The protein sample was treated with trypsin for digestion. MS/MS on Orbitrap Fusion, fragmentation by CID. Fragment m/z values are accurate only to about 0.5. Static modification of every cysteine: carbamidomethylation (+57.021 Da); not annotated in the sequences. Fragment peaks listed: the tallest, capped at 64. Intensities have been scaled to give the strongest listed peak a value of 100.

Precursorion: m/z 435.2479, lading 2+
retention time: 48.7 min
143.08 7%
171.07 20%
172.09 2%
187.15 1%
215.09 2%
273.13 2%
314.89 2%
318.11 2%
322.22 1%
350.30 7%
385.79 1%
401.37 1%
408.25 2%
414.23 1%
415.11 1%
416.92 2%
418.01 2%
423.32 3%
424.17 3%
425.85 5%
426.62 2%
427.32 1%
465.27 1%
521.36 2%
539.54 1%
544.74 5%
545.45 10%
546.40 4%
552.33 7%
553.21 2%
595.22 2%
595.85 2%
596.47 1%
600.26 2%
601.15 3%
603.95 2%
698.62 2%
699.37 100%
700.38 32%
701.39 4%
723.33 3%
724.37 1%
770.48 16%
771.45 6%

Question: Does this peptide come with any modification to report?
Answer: Modifications to report: none.

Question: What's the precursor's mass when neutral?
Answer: A neutral mass of 868.481 Da follows from (m/z − 1.00728) × 2.

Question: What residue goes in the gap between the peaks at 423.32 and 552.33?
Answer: The residue mass of glutamate (E) is 129.04, which matches the gap of 129.01.

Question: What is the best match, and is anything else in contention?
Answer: VAFEYLK
Match probability: 99%

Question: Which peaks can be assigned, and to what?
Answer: y5+ = 699.37, y5+ 13C = 700.38, b2+ = 171.07, y6+ = 770.48, a2+ = 143.08, y4+ = 552.33, y5++ = 350.30, y6+ 13C = 771.45, y3+ = 423.32, b6+ = 723.33, y4+ 13C = 553.21, b3+ = 318.11, b6+ 13C = 724.37

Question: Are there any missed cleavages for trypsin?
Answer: No site was missed.